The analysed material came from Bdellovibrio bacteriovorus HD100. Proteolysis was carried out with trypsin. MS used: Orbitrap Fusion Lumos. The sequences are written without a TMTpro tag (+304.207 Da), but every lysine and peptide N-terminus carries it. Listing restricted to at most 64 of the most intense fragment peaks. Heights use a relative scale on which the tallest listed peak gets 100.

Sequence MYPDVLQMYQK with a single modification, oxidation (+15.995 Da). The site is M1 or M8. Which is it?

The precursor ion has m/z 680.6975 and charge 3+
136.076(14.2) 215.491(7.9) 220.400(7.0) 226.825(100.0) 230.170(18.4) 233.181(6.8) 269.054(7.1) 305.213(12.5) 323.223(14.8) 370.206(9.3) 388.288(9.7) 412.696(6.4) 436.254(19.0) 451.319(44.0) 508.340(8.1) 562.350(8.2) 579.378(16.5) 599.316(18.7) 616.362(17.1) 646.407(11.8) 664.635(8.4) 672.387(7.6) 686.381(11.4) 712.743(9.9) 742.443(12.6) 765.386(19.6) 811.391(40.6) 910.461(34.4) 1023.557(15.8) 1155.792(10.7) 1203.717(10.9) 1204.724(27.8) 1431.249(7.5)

The site is M8, that is, MYPDVLQM[+15.9949]YQK. Modification at M8 explains b(1) at 436.254, b(4) at 811.391 and b(5) at 910.461; modification at M1 does not.

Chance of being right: 0.99
Assigned peaks:
136.076: imm(Y)
305.213: tag ion
436.254: b(1)
451.319: y(1)
562.350: y(2)-NH3
579.378: y(2)
599.316: b(2)
742.443: y(3)
811.391: b(4)
910.461: b(5)
1023.557: b(6)